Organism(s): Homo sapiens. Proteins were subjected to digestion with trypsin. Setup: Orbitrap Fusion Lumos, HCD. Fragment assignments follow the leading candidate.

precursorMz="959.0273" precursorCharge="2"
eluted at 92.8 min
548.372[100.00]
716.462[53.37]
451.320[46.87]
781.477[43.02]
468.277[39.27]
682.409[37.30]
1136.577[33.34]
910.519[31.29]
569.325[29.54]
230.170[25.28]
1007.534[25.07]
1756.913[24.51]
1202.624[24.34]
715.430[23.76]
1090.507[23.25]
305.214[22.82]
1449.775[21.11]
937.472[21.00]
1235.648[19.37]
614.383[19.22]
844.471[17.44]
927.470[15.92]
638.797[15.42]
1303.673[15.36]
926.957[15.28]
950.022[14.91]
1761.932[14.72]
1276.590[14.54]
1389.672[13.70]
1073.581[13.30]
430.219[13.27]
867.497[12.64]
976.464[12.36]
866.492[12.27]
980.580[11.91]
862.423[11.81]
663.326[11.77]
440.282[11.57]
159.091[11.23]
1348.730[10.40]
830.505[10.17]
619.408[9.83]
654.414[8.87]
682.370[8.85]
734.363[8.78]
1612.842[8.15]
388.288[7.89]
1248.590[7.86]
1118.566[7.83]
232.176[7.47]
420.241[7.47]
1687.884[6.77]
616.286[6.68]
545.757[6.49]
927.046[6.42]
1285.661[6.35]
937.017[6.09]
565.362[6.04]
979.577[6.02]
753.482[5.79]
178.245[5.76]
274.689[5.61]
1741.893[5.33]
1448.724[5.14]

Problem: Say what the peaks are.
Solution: 451.32: y1+ +K[TMTpro] | 614.38: y2+ +Y | 715.43: y3+ +T | 844.47: y4+ +E | 1007.53: y5+ +Y | 1136.58: y6+ +E | 1235.65: y7+ +V | 1348.73: y8+ +L | 1449.78: y9+ +T | 468.28: b1+ +[TMTpro]-Y | 569.33: b2+ +T | 682.41: b3+ +L | 781.48: b4+ +V | 910.52: b5+ +E | 1073.58: b6+ +Y | 1202.62: b7+ +E | 1303.67: b8+ +T | 1118.57: y6-H2O+ | 1285.66: b8-H2O+ | 1448.72: b9-H2O+ | 440.28: a1+ | 654.41: a3+ | 753.48: a4+ | 950.02: p-H2O++ | 305.21: whole tag

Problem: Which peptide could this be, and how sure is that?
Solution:
1. [TMTpro]-YTLVEYETYK[TMTpro]	almost certain

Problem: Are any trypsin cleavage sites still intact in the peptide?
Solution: Missed sites: 0.

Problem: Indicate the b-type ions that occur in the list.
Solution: b1, b2, b3, b4, b5, b6, b7 and b8.

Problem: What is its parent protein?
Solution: RNA-binding protein 8A (RBM8A, Q9Y5S9), residues 116 to 125.

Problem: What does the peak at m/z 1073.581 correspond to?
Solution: m/z 1073.581 is identified as b6+, representing the first 6 residues (YTLVEY), charge 1+.